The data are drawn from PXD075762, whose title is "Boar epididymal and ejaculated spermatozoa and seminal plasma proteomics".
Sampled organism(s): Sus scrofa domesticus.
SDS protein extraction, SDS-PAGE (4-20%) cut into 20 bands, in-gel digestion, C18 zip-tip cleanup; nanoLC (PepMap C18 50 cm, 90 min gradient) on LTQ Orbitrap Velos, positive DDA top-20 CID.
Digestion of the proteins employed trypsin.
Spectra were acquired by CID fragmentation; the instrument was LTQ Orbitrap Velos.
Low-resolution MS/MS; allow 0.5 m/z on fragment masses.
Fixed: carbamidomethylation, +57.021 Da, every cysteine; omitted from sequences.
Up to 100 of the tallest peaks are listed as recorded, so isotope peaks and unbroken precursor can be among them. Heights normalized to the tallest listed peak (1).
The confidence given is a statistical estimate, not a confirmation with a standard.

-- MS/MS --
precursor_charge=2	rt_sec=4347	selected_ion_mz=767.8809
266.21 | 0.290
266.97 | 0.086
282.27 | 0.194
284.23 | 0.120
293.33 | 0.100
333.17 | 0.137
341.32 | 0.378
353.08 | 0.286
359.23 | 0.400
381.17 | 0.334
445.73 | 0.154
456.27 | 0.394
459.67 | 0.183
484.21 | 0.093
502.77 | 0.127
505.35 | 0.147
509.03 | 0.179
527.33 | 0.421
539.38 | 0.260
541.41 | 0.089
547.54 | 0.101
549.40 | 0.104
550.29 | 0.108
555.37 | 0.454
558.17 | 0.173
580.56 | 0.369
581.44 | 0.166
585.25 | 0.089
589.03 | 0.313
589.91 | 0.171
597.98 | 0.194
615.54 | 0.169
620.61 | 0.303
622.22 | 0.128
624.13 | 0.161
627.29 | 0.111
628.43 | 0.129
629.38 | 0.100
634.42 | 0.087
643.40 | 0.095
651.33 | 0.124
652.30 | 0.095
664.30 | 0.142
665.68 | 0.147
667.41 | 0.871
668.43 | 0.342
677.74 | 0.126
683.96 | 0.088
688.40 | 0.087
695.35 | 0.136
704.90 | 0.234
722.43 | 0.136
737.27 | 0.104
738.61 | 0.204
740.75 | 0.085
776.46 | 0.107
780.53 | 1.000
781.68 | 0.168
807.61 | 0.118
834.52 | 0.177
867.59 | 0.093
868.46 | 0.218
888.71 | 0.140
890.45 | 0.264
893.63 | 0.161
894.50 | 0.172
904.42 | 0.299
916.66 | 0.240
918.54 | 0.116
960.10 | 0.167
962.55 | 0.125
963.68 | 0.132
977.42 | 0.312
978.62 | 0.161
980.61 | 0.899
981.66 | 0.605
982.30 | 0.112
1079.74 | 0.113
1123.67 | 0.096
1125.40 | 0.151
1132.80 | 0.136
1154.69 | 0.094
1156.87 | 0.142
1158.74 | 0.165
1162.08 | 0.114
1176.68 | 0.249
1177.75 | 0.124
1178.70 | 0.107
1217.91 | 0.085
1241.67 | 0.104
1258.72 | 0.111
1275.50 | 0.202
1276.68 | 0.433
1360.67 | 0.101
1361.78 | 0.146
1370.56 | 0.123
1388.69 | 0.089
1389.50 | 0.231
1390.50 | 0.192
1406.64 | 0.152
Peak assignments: {"359.23": "y3", "456.27": "y4", "555.37": "y5", "668.43": "y6", "484.21": "b3", "980.61": "b8", "1176.68": "b10", "589.03": "b10²⁺", "1360.67": "b12", "737.27": "b6-NH3", "962.55": "b8-H2O", "981.66": "b8 13C", "1177.75": "b10 13C"}
Proposed peptide: CYCGRGLLVPSPR - 0.55; else other - 0.45
Neutral mass: 1533.747 Da